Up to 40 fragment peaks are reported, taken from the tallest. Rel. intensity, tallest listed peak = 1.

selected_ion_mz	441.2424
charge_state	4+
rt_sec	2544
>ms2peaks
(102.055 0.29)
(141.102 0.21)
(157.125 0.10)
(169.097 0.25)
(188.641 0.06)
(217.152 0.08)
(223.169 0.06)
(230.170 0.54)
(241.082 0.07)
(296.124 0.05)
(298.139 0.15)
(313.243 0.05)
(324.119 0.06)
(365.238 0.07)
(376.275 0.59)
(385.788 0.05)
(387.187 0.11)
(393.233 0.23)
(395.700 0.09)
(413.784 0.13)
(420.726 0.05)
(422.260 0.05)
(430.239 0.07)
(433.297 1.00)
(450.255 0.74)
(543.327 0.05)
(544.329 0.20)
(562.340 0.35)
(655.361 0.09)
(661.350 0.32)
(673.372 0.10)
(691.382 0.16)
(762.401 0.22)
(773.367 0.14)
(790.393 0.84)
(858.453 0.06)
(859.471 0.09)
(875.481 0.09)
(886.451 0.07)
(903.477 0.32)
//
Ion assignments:
376.28	y_1
188.64	y_1²⁺
433.30	y_2
217.15	y_2²⁺
562.34	y_3
691.38	y_4
859.47	y_6
430.24	y_6²⁺
393.23	b_1
450.26	b_2
661.35	b_4
790.39	b_5
903.48	b_6
544.33	y_3-H2O
673.37	y_4-H2O
773.37	b_5-NH3
886.45	b_6-NH3
365.24	a_1
422.26	a_2
762.40	a_5
875.48	a_6
141.10	int. PA-CO
169.10	int. PA
298.14	int. PAE
102.06	Imm-E
230.17	intact tag
Putative peptide: (+229.16)-YGPNELPAEEGK(+229.16)
Match confidence: 99%
Calculated mass: 1760.9351 Da
Error: +3.1 ppm
Matched intensity: 88%
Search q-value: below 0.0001
Species: Mus musculus
Neutral mass: 1760.940 Da
Stretches of unproven order: P3-N4, P7-A8

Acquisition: Sampled organism(s): Mus musculus. Recorded for this sample: strain: C57BL/6J; material: quadriceps muscle; extract: TiO2 phosphopeptide enrichment (acetyl-lysine flow-through); sex: male; mixed groups: young, aged, aged + Corylin, pooled reference. Enzyme: trypsin. Instrument of acquisition: Orbitrap Fusion Lumos.